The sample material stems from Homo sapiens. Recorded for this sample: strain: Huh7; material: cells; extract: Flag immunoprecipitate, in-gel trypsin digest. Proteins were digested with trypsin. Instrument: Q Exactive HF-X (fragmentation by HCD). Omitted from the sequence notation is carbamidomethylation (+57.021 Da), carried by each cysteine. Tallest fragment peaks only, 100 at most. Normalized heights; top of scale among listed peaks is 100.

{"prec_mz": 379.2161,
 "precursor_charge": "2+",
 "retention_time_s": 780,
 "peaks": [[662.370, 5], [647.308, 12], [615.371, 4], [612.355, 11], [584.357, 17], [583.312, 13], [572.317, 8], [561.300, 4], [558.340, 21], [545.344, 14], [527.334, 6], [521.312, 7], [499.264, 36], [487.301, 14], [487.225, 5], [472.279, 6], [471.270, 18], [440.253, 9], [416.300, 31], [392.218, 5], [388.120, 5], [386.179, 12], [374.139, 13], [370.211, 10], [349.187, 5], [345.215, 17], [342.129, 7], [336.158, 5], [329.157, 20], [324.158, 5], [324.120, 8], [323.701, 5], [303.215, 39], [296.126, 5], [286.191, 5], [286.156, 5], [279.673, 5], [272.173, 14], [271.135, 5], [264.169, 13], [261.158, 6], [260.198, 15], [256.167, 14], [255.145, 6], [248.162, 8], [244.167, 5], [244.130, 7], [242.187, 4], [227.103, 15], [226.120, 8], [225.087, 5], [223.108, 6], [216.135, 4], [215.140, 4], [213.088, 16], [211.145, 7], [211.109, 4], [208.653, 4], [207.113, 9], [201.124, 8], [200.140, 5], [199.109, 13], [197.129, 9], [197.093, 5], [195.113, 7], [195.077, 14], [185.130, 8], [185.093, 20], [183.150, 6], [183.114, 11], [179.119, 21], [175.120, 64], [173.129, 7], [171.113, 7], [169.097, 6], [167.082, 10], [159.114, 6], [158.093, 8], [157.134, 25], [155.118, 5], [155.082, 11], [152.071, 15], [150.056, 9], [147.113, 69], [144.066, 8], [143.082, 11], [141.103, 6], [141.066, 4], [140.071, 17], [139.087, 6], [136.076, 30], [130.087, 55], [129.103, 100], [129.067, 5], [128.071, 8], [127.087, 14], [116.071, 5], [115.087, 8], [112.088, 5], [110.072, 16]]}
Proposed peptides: no reliable match
Measured neutral mass: 756.418 Da